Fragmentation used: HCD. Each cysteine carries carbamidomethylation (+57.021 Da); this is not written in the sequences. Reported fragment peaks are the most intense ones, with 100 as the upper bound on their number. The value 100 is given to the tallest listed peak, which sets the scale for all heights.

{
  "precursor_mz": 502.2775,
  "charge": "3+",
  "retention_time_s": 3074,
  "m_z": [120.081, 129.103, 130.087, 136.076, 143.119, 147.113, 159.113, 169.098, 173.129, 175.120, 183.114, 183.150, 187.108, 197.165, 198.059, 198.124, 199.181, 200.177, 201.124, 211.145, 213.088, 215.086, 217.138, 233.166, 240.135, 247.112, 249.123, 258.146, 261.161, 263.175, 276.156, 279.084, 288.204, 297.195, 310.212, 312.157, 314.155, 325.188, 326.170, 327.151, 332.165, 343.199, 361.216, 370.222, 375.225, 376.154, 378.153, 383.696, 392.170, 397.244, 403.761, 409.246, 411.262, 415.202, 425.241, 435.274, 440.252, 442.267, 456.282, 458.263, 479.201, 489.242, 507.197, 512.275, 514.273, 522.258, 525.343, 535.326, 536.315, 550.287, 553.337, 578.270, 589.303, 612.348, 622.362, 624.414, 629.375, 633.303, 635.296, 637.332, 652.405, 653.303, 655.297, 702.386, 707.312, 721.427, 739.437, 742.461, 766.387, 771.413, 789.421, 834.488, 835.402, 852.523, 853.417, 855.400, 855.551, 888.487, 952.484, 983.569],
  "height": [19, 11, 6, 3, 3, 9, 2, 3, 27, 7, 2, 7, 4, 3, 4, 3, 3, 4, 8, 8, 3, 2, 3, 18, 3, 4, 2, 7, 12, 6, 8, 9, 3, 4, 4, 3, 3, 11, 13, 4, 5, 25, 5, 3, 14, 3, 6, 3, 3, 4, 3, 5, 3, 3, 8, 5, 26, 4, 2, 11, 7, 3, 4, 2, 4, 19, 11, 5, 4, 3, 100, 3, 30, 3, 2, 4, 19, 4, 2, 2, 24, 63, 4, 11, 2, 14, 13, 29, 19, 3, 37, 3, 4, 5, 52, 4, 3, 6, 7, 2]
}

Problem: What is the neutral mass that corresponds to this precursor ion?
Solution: It is 1503.811 Da, since (m/z − 1.00728) × 3 gives that value.

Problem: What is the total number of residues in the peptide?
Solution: 13 residues long.

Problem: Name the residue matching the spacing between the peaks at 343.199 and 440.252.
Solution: The gap comes to 97.053. The residue that fits is proline (P), residue mass 97.053.

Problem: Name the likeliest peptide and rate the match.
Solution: KVDPLVSLMM(ox)VEK, 95%

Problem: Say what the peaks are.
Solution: 553.337 [b(5)]; 653.303 [y(5)]; 853.417 [y(7)]; 789.421 [y(7)-CH4SO]; 589.303 [y(5)-CH4SO]; 173.129 [SL-CO internal]; 440.252 [b(4)]; 343.199 [b(3)]; 652.405 [b(6)]; 766.387 [y(6)]; 522.258 [y(4)]; 375.225 [y(3)]; 721.427 [b(7)-H2O]; 326.170 [b(3)-NH3]; 739.437 [b(7)]; 129.103 [y(1)-H2O]; 325.188 [b(3)-H2O]; 458.263 [y(4)-CH4SO]; 525.343 [a(5)]; 702.386 [y(6)-CH4SO]; 147.113 [y(1)]; 279.084 [MM(ox) internal]; 201.124 [SL internal]; 276.156 [y(2)]; 211.145 [b(2)-NH3]; 425.241 [VDPL internal]; 258.146 [y(2)-H2O]; 479.201 [SLMM(ox) internal]; 952.484 [y(8)]; 378.153 [MM(ox)V internal]; 130.087 [y(1)-NH3]; 888.487 [y(8)-CH4SO]; 852.523 [b(8)]; 332.165 [SLM internal]; 535.326 [b(5)-H2O]; 361.216 [b(7)-H2O²⁺]; 310.212 [PLV internal]; 536.315 [b(5)-NH3]; 624.414 [a(6)]; 397.244 [PLVS internal]; 835.402 [y(7)-H2O]; 507.197 [MM(ox)VE internal]; 327.151 [y(5)²⁺]; 200.177 [a(2)]; 187.108 [VS internal]; 247.112 [M(ox)V internal]; 312.157 [VDP internal]; 383.696 [y(6)²⁺]; 370.222 [b(7)²⁺]; 169.098 [VS-H2O internal]; 213.088 [DP internal]; 392.170 [LMM(ox) internal]; 314.155 [SLM-H2O internal]; 376.154 [M(ox)VE internal]; 983.569 [b(9)]; 183.114 [SL-H2O internal]; 635.296 [y(5)-H2O]; 159.113 [VS-CO internal]